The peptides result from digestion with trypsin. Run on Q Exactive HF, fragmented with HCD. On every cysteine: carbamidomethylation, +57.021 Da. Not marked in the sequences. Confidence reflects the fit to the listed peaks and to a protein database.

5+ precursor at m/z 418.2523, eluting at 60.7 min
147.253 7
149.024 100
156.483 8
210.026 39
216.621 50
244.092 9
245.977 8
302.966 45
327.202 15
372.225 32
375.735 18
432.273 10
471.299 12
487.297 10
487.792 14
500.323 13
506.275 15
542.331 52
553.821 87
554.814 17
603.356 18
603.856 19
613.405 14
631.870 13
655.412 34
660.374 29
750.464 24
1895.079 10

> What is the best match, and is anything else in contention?
SKLAAAILGGVDQIHIKPGAK
Probability correct: 99%

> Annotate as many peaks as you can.
372.225	y4
500.323	y5
613.405	y6
750.464	y7
375.735	y7(2+)
432.273	y8(2+)
553.821	y10(2+)
603.356	y11(2+)
631.870	y12(2+)
660.374	y13(2+)
471.299	b5
542.331	b6
655.412	b7
487.792	y9-NH3(2+)
603.856	b13-H2O(2+)
244.092	int DQ
327.202	int LAAA

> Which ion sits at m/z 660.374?
Ion: y13(2+). m/z: 660.374. Corresponds to the last 13 residues (GGVDQIHIKPGAK), charge 2+.

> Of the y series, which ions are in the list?
y4, y5, y6, y7, y8, y10, y11, y12 and y13.